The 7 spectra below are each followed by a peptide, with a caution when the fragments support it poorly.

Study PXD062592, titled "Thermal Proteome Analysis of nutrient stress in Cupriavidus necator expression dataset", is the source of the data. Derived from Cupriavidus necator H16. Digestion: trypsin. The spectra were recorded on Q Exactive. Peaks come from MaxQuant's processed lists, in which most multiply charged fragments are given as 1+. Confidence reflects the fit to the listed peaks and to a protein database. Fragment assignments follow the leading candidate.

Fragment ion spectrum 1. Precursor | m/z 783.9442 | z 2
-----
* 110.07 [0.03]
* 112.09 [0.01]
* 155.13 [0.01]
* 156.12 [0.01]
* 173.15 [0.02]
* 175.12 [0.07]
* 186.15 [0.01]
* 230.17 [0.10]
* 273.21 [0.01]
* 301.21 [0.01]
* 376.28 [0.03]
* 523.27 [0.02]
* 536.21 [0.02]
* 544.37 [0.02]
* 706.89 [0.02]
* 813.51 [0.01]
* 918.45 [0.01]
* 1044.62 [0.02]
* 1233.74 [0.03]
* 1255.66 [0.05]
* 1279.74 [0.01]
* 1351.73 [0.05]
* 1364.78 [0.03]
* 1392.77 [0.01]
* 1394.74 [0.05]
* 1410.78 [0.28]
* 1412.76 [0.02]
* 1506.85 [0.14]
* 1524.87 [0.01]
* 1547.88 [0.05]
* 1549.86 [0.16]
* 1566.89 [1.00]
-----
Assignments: y1 175.12, y8 1044.62, b1 301.21, b3 523.27, b10 1392.77, a1 273.21, a10 1364.78, p 1566.89, Imm-R-NH3 112.09, tag ion 230.17
Putative peptide: [TMT6plex]-AAEGGK[TMT6plex]PGIMR and a sodium ion in place of a proton (+21.982 Da), position not fixed by the fragments, weak, 40%
Precursor neutral mass: 1565.874 Da

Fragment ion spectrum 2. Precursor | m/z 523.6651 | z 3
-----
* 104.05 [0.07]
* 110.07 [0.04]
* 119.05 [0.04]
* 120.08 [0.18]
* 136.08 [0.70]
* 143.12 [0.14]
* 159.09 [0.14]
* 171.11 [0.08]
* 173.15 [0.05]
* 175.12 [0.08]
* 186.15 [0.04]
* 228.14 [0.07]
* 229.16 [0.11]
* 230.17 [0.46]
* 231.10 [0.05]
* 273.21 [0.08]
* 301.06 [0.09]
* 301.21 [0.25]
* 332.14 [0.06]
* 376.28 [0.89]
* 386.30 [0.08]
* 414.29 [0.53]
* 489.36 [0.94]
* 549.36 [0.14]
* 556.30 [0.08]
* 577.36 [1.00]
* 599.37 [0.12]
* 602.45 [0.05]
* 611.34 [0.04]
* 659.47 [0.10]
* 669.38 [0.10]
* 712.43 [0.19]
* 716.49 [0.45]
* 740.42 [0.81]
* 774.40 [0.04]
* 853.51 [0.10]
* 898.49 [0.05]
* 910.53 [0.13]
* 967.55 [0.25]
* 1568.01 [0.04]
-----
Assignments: y1 376.28, y2 489.36, y3 602.45, y4 659.47, y5 716.49, b1 301.21, b2 414.29, b3 577.36, b4 740.42, b5 853.51, b6 910.53, b7 967.55, a1 273.21, a2 386.30, a3 549.36, a4 712.43, internal IG-CO 143.12, internal IG 171.11, internal IGG 228.14, Imm-Y 136.08, tag ion 230.17
Putative peptide: [TMT6plex]-ALYYIGGIIK[TMT6plex], very strong, 99%
Mods: a TMT 6/10/11-plex tag on the N-terminus and a TMT 6/10/11-plex tag on K10
Formula: C71[13C]8H127N13[15N]2O17
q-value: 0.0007
Protein: Glutamine synthetase (glnA1, Q0K990)
Protein's organism: Cupriavidus necator
Precursor neutral mass: 1567.973 Da

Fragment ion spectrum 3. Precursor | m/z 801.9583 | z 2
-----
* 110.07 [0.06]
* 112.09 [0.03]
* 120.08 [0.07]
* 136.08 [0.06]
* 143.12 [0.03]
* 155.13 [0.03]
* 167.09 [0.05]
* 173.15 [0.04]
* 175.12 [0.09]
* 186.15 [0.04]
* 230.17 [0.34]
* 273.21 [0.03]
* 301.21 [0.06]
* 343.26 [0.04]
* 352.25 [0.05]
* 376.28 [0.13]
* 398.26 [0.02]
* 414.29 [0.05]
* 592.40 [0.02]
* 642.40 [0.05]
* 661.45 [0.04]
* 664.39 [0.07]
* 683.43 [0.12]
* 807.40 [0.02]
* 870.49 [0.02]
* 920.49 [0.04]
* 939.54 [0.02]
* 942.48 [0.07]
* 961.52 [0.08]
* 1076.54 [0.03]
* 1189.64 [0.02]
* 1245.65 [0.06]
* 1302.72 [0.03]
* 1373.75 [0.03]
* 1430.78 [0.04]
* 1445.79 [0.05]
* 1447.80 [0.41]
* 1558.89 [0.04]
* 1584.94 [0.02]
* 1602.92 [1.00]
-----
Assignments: y1 376.28, y4 661.45, y6 939.54, y7 1076.54, y8 1189.64, y9 1302.72, b1 301.21, b2 414.29, b4 664.39, b6 942.48, a1 273.21, p 1602.92, Imm-Y 136.08, tag ion 230.17
Putative peptide: [TMT6plex]-ALIDYDATLK[TMT6plex] plus a sodium ion in place of a proton (+21.982 Da), site not determined, strong, 90%
Protein: Small ribosomal subunit protein uS9 (rpsI, Q0KED8)
Protein's organism: Cupriavidus necator
Precursor neutral mass: 1601.902 Da

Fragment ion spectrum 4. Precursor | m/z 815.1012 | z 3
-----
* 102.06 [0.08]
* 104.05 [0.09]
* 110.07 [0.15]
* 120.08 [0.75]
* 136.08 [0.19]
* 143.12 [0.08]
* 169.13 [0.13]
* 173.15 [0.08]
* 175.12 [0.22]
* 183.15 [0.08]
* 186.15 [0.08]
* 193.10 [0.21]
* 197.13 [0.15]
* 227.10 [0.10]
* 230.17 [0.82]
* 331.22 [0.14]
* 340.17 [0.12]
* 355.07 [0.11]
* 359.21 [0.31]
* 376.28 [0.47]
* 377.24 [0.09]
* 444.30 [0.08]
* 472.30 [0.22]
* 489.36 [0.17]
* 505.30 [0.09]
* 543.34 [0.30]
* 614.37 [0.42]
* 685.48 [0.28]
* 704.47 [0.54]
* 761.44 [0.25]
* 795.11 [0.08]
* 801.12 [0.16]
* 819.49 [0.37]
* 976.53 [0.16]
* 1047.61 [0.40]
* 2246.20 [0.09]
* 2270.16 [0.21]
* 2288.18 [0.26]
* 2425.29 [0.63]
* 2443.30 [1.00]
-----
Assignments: none
Putative peptide: unknown
Precursor neutral mass: 2442.282 Da

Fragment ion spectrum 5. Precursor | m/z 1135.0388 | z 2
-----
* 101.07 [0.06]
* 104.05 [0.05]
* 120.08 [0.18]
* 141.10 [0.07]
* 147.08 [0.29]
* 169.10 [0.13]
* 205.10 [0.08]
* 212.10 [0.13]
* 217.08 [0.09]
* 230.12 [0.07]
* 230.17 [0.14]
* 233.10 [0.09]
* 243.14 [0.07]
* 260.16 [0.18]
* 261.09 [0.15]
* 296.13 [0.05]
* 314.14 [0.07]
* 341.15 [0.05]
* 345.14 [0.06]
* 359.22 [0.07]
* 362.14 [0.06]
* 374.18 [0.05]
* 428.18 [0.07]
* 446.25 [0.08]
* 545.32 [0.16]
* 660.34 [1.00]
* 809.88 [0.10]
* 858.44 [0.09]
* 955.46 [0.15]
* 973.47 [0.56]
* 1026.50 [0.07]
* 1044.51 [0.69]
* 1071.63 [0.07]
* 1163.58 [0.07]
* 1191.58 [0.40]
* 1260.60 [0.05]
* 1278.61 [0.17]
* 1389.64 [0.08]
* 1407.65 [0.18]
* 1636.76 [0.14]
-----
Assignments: y1 147.08, y2 260.16, b1 359.22, b2 446.25, b3 545.32, b4 660.34, b6 858.44, b7 973.47, b8 1044.51, b9 1191.58, b10 1278.61, b11 1407.65, b13 1636.76, y2-NH3 243.14, b7-H2O 955.46, b8-H2O 1026.50, b10-H2O 1260.60, b11-H2O 1389.64, a9 1163.58, internal TM-CO 205.10, internal QT-H2O 212.10, internal TD 217.08, internal QT 230.12, internal TM 233.10, internal ME 261.09, internal DPT-H2O 296.13, internal DPT 314.14, internal SEQ 345.14, internal TME 362.14, internal MEL 374.18, Imm-Q 101.07, Imm-M 104.05, Imm-F 120.08, tag ion 230.17
Putative peptide: [TMT6plex]-ESVDPTDAFSEQTMELLQ, very strong, 99%
Mods: a TMT 6/10/11-plex tag on the N-terminus
Formula: C94[13C]4H154N21[15N]O37S
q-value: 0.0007
Protein: ATP-dependent Clp protease ATP-binding subunit (clpC2, Q0K1F3)
Protein's organism: Cupriavidus necator
Precursor neutral mass: 2268.063 Da

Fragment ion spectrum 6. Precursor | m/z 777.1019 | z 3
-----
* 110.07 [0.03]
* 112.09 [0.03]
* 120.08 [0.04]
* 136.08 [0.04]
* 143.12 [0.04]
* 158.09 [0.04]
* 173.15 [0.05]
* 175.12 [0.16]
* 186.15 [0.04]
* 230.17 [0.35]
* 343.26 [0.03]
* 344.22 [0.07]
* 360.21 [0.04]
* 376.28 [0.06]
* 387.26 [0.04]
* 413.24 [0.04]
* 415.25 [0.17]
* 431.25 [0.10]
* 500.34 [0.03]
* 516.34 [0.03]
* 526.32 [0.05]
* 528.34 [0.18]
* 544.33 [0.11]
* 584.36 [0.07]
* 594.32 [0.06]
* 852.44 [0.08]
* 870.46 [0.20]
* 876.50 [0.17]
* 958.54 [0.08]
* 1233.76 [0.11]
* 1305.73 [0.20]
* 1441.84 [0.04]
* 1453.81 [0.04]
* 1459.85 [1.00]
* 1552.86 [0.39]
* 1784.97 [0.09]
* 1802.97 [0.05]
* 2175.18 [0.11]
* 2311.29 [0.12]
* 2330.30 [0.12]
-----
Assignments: y1 175.12, y8 876.50, y9 1233.76, y11 1459.85, b1 344.22, b2 415.25, b3 528.34, b6 870.46, b9 1453.81, y1-NH3 158.09, y11-H2O 1441.84, b6-H2O 852.44, a2 387.26, a3 500.34, internal PEK[TMT6plex] 584.36, Imm-R-NH3 112.09, Imm-F 120.08, tag ion 230.17
Putative peptide: [TMT6plex]-NAIP[Oxidation]NDPEK[TMT6plex]PFVTSGIR, very weak, 35%
Precursor neutral mass: 2328.284 Da

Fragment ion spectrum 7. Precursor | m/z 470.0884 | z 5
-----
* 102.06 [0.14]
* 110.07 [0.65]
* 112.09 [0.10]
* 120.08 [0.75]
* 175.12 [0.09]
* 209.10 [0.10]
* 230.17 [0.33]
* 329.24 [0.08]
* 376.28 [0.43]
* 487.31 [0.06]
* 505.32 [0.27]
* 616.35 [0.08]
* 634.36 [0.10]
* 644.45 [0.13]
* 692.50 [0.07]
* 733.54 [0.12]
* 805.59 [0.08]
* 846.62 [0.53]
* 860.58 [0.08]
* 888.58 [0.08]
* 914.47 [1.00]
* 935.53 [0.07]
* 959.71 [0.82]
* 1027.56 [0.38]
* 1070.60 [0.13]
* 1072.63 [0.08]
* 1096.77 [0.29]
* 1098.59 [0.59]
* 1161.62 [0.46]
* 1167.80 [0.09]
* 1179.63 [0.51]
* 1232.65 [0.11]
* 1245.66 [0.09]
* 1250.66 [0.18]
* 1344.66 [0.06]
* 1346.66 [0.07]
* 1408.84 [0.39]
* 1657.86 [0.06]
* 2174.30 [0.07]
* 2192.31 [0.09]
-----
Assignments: y1 376.28, y2 733.54, y3 846.62, y4 959.71, y5 1096.77, y6 1167.80, b2 644.45, b6 1179.63, b7 1250.66, b6-H2O 1161.62, b7-H2O 1232.65, internal AH 209.10, Imm-H 110.07, Imm-F 120.08, tag ion 230.17
Putative peptide: [TMT6plex]-K[TMT6plex]GP[Oxidation]FC[Carbamidomethyl]DAHLLK[TMT6plex]K[TMT6plex], moderate, 65%
Precursor neutral mass: 2345.406 Da